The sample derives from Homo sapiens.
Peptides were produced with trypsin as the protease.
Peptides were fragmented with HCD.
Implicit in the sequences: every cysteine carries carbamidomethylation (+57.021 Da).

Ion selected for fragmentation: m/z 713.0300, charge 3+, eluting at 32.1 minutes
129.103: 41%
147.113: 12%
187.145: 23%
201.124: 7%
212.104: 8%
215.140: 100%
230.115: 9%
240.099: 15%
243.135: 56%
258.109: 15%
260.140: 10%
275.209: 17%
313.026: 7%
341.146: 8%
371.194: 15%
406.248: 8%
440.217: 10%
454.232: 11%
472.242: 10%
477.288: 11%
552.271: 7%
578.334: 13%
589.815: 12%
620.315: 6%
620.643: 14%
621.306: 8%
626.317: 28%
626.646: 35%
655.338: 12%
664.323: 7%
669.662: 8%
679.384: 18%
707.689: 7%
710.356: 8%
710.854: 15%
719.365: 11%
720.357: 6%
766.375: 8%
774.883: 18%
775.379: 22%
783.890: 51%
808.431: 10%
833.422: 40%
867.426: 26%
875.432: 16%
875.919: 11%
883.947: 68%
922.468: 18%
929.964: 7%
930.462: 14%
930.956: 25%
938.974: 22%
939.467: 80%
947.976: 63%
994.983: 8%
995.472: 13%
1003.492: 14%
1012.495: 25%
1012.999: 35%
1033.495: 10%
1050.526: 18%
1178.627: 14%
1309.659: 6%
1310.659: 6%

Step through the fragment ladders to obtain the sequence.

Precursor at m/z 713.0300 and 3+, hence neutral mass 2136.068 Da.

y series, read from the C-terminus, starting from water plus a proton (19.018):
y1 147.113: +128.095 = K
y2 275.209: +128.096 = K
y3 406.248: +131.039 = M
y4 477.288: +71.040 = A
y5 578.334: +101.046 = T
y6 679.384: +101.050 = T
y7 808.431: +129.047 = E
y8 922.468: +114.037 = N
y9 1050.526: +128.058 = Q
y10 1178.627: +128.101 = K
y11 1309.659: +131.032 = M
The whole peptide (MH+) lies 827.42 above the last y ion, matching a gap, left open

b series, read from the N-terminus, starting from a proton (1.007):
b2 243.135: +242.128 = tentatively E + L/I, or K + N, order unknown
b3 371.194: +128.059 = Q
b4 472.242: +101.048 = T

b 472.242 plus y 1309.659 differs from the neutral mass plus two protons by 356.18 = a gap, left open

Together the steps give (242.128 Da)QT(356.18 Da)MKQNETTAMKK, with each open stretch written as its mass.

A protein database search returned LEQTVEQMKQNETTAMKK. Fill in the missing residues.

242.128 Da is LE, whose residues add up to 242.127.
356.18 Da is VEQ, whose residues add up to 356.170.
Peptide mass: 2136.055 Da (calculated).

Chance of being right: 99%
Matched peaks: 215.140 [a(2)], 939.467 [y(16)-NH3 2+], 883.947 [y(15) 2+], 947.976 [y(16) 2+], 243.135 [b(2)], 783.890 [y(13) 2+], 129.103 [y(1)-H2O], 833.422 [y(14) 2+], 1012.999 [y(17) 2+ isotope], 1012.495 [y(17) 2+], 775.379 [y(13)-NH3 2+], 938.974 [y(16)-H2O 2+], 922.468 [y(8)], 1050.526 [y(9)], 774.883 [y(13)-H2O 2+], 679.384 [y(6)], 275.209 [y(2)], 875.432 [y(15)-NH3 2+], 710.854 [y(12)-NH3 2+], 258.109 [int. EQ], 371.194 [b(3)], 240.099 [int. EQ-H2O], 1003.492 [y(17)-H2O 2+], 1178.627 [y(10)], 578.334 [y(5)], 655.338 [y(11) 2+], 589.815 [y(10) 2+], 147.113 [y(1)], 454.232 [b(4)-H2O], 719.365 [y(12) 2+], 477.288 [y(4)], 808.431 [y(7)], 472.242 [b(4)], 1033.495 [y(9)-NH3], 230.115 [int. QT], 212.104 [int. QT-H2O], 710.356 [y(12)-H2O 2+], 406.248 [y(3)], 201.124 [int. TV], 1310.659 [y(11) isotope], 1309.659 [y(11)]